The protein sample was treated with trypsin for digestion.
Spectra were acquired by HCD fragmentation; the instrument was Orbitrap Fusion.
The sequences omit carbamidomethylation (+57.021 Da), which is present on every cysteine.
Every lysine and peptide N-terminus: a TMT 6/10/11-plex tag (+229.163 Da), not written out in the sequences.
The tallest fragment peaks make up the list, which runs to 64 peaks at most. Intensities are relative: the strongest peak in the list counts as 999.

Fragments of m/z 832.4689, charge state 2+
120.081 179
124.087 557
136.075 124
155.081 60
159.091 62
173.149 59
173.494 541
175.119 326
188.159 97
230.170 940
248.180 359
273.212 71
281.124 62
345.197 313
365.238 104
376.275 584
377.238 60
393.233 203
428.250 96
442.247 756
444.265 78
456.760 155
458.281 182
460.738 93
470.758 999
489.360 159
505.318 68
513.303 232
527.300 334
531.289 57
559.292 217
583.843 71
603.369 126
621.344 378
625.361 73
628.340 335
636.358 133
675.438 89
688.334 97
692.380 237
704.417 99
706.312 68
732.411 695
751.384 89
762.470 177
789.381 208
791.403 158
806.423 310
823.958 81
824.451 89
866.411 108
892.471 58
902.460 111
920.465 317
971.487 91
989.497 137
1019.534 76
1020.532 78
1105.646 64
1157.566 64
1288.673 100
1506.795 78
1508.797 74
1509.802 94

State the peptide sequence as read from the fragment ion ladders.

Precursor m/z 832.4689 at 2+ works out to 1662.923 Da neutral mass.

Stepping through the y ions from the C-terminus, beginning from water plus a proton (19.018):
y1 376.275: +357.257 = K(+229.16)
y2 489.360: +113.085 = L/I
y3 675.438: +186.078 = W
y4 762.470: +87.032 = S
y? 1105.646: +343.176 = unidentified residues
The last y ion falls 558.28 short of MH+, which corresponds to unidentified residues

b ladder (N-terminus first), start = proton (1.007):
b1 345.197: +344.190 = D with the terminal +229.16
b2 444.265: +99.068 = V
b3 559.292: +115.027 = D
b4 688.334: +129.042 = E
b5 789.381: +101.047 = T
b6 902.460: +113.079 = L/I
b7 989.497: +87.037 = S
Subtracting water and the last b ion from MH+: 656.42 = unidentified residues

So the match is DVDETISWIK, and its mass works out to 1662.923 Da. Note that the steps do not separate L from I.

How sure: very high, 99%
Peak assignments: whole tag = 230.170, y(1) = 376.275, b(1) = 345.197, b(3) = 559.292, b(5) = 789.381, y(4) = 762.470, y(2) = 489.360, b(7) = 989.497, b(6) = 902.460, b(4) = 688.334, b(7)-H2O = 971.487, y(3) = 675.438, precursor-NH3++ = 823.958, b(2) = 444.265, y(7) = 1105.646, b(8)-H2O = 1157.566, imm(W) = 159.091